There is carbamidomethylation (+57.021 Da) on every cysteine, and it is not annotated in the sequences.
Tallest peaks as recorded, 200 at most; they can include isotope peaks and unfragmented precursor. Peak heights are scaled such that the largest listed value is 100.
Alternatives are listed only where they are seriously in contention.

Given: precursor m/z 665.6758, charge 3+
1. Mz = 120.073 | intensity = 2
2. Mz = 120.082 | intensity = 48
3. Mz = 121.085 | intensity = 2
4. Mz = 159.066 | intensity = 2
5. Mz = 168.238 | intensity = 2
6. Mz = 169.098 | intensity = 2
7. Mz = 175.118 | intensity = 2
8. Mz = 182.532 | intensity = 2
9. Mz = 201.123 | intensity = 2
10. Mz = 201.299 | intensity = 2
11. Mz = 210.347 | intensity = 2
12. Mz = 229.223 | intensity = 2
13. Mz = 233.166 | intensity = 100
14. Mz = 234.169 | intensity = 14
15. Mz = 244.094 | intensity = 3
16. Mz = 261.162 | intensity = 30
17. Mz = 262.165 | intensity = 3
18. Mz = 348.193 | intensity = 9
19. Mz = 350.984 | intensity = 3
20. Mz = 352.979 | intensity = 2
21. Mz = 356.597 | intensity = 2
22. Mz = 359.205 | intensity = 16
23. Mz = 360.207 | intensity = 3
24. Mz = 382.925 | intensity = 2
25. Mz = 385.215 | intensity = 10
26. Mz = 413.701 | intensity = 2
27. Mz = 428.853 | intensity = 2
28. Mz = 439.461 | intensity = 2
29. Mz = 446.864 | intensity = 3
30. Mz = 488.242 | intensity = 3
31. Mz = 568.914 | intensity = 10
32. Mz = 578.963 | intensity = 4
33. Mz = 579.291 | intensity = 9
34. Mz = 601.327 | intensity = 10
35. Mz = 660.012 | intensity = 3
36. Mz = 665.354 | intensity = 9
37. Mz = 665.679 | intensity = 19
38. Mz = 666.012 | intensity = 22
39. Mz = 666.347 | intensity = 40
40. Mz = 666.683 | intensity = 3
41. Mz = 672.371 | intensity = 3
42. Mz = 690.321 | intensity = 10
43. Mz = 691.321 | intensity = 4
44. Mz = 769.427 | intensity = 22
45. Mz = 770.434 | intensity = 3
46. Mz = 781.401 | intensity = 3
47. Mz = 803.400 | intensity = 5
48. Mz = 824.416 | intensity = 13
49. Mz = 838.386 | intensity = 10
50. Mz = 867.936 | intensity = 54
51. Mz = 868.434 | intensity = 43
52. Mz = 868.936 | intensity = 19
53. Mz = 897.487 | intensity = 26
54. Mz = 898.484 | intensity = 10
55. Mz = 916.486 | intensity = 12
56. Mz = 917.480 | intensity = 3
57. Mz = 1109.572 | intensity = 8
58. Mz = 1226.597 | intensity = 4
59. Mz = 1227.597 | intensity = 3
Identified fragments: 175.118 [y1], 359.205 [y3], 488.242 [y4], 601.327 [y5], 672.371 [y6], 769.427 [y7], 385.215 [y7²⁺], 897.487 [y9], 1109.572 [y11], 824.416 [y16²⁺], 867.936 [y17²⁺], 261.162 [b2], 348.193 [b3], 1226.597 [b12], 233.166 [a2], 660.012 [precursor-NH3³⁺], 665.679 [precursor³⁺], 169.098 [internal AP], 201.123 [internal LS], 244.094 [internal DGA], 120.082 [immonium F], 121.085 [immonium F isotope], 234.169 [a2 isotope], 262.165 [b2 isotope], 360.207 [y3 isotope], 666.012 [precursor³⁺ isotope], 666.347 [precursor³⁺ 2nd isotope], 666.683 [precursor³⁺ 3rd isotope], 770.434 [y7 isotope], 868.434 [y17²⁺ isotope], 868.936 [y17²⁺ 2nd isotope], 898.484 [y9 isotope], 1227.597 [b12 isotope]
Top hit: FLSSGHTRPDGAPALESPR
Estimated probability: 99%
Other candidates: -
Chemical formula: C86H135N27O28 | Monoisotopic mass: 1993.9970 Da | Precursor error: +4.3 ppm | Share of listed intensity explained: 83% | Cleavages seen: 10 of 18 | Source protein: Nuclear factor of activated T-cells, cytoplasmic 1 (NFATC1, O95644) | Protein positions: 101-119 | Protein's organism: Homo sapiens | Observed mass: 1994.006 Da | Order taken from the database: F1-L2, S4-R8, P9-D10, G11-A12, S17-P18

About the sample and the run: The material is from Homo sapiens. The data were collected using HCD fragmentation.